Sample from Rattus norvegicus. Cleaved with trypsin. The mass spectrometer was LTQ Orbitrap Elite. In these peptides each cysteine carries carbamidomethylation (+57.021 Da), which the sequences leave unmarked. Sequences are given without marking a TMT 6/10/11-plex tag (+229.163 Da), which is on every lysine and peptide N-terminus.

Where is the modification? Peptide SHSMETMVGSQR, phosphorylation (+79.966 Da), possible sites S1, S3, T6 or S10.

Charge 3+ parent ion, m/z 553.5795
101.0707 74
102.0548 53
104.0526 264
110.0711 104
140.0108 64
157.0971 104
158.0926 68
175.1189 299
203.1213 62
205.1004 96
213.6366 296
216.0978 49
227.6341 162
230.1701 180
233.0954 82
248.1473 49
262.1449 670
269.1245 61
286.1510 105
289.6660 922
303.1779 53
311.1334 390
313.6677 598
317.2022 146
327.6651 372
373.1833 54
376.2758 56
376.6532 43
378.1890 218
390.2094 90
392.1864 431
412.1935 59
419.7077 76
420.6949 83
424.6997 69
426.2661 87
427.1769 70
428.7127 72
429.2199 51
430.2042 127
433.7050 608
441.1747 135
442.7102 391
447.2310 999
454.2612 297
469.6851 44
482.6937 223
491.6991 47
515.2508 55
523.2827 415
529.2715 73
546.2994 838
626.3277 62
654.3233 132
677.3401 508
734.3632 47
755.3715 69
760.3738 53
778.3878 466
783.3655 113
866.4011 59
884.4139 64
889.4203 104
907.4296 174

Modification at S3 explains b2^2 at 227.6341, b1 at 317.2022 and b2 at 454.2612; modification at S1 does not. S3 fits b3^2 at 311.1334, y7 at 778.3878 and y8 at 907.4296; the alternative, T6, fails to. Compatible with y4 at 447.2310, y5 at 546.2994 and y6 at 677.3401: S3. Not compatible: S10. With the modification at S3, the peptide reads SHS(ph)METMVGSQR.

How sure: secure, 99%
Fragment annotation: y1 at 175.1189, y2 at 303.1779, y3 at 390.2094, y4 at 447.2310, y5 at 546.2994, y6 at 677.3401, y7 at 778.3878, y8 at 907.4296, b1 at 317.2022, b2 at 454.2612, b2^2 at 227.6341, b3^2 at 311.1334, b4^2 at 376.6532, b5^2 at 441.1747, b6^2 at 491.6991, y1-NH3 at 158.0926, y2-NH3 at 286.1510, y3-NH3 at 373.1833, y4-H2O at 429.2199, y4-NH3 at 430.2042, y5-NH3 at 529.2715, y7-H2O at 760.3738, y8-H2O at 889.4203, b3-H3PO4 at 523.2827, b3-H3PO4^2 at 262.1449, b4-H3PO4 at 654.3233, b4-H3PO4^2 at 327.6651, b5-H3PO4 at 783.3655, b5-H3PO4^2 at 392.1864, b6-H3PO4 at 884.4139, b6-H3PO4^2 at 442.7102, b6-H2O^2 at 482.6937, a2 at 426.2661, int VG at 157.0971, int TM-CO at 205.1004, int SQ at 216.0978, int TM at 233.0954, imm(Q) at 101.0707, imm(E) at 102.0548, imm(M) at 104.0526, imm(H) at 110.0711, tag ion at 230.1701